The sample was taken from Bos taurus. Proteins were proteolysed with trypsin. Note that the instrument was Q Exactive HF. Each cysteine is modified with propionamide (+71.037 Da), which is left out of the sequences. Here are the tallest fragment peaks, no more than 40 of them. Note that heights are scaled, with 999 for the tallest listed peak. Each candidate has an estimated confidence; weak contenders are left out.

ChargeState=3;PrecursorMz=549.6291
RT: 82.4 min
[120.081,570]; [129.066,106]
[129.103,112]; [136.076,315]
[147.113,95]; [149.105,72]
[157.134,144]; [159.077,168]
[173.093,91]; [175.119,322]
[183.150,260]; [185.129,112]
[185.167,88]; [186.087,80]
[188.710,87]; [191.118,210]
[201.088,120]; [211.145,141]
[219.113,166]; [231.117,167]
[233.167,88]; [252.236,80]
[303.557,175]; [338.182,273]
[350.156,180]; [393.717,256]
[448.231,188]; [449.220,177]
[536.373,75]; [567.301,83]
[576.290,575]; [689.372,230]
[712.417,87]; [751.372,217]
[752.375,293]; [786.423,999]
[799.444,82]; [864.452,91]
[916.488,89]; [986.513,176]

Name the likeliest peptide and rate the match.
FAMVVIAEPLQSWR
Estimated probability: 99%

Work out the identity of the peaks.
120.081 → F immonium
157.134 → int(IA-CO)
173.093 → int(AE-CO)
175.119 → y1
183.150 → int(PL-CO)
185.129 → int(IA)
191.118 → a2
201.088 → int(AE)
211.145 → int(PL)
219.113 → b2
231.117 → int(MV)
350.156 → b3
393.717 → y6++
448.231 → y3
449.220 → b4
576.290 → y4
689.372 → y5
786.423 → y6
986.513 → y8

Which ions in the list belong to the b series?
b2, b3 and b4.

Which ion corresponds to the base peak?
The signal at m/z 786.423 is annotated y6: the last 6 residues (PLQSWR), charge 1+.

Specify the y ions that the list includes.
y1, y3, y4, y5, y6 and y8.